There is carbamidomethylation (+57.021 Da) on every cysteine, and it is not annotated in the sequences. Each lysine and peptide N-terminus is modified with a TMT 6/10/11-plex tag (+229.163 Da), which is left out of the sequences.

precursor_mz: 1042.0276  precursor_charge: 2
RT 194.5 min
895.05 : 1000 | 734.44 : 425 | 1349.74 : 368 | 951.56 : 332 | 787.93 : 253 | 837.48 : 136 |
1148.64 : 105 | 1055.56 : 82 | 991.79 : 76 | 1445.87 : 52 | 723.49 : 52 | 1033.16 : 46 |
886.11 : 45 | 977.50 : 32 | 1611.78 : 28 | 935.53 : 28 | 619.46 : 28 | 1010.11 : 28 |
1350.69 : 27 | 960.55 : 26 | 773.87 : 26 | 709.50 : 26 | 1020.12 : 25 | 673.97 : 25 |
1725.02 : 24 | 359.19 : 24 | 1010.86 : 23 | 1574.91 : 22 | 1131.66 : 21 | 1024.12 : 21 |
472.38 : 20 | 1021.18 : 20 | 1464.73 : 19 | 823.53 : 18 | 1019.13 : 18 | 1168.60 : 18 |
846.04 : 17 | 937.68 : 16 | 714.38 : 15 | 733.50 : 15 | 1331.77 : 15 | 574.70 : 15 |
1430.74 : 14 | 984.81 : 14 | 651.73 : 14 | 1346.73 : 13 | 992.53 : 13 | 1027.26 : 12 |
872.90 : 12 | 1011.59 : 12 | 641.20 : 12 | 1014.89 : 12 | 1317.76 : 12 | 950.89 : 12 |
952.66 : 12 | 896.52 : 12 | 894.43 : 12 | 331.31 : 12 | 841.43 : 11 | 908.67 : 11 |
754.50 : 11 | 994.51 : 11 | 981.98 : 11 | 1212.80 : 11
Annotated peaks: 935.53 y_8 | 1349.74 y_12 | 1611.78 y_14 +FD | 1725.02 y_15 +I | 359.19 b_1 +E | 472.38 b_2 +I | 619.46 b_3 +F | 734.44 b_4 +D | 977.50 b_6 +SR | 1148.64 b_8 +GN | 1346.73 b_10 +PT | 673.97 b_10²⁺ | 1445.87 b_11 +V | 723.49 b_11²⁺ | 1574.91 b_12 +E | 787.93 b_12²⁺ | 837.48 b_13²⁺ +V | 895.05 b_14²⁺ +D | 951.56 b_15²⁺ +L | 960.55 b_6-NH3 | 1131.66 b_8-NH3 | 1033.16 parent-H2O²⁺ | 1350.69 y_12 iso1
Putative IDs:
1) EIFDSRGNPTVEVDLY, probability 0.99
Modified residues: only the fixed ones | Formula: C90[13C]4H144N21[15N]O31 | Monoisotopic mass: 2082.0472 Da | Intensity explained: 80% | Bond coverage: 12 of 15 | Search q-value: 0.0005 | Residues whose order the peaks leave open: S5-R6, G7-N8, P9-T10

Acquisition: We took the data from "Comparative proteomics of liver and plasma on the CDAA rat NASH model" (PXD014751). The analysed material came from Rattus norvegicus. Experimental condition: strain: Han Wistar (RjHan:WI); time: 12 weeks on diet; diet: CDAA and CSAA animals mixed in one TMT plex. Digestion was done with trypsin. The instrument was Orbitrap Fusion Lumos, and the fragmentation method was CID. Expect fragment mass errors of up to 0.5 m/z.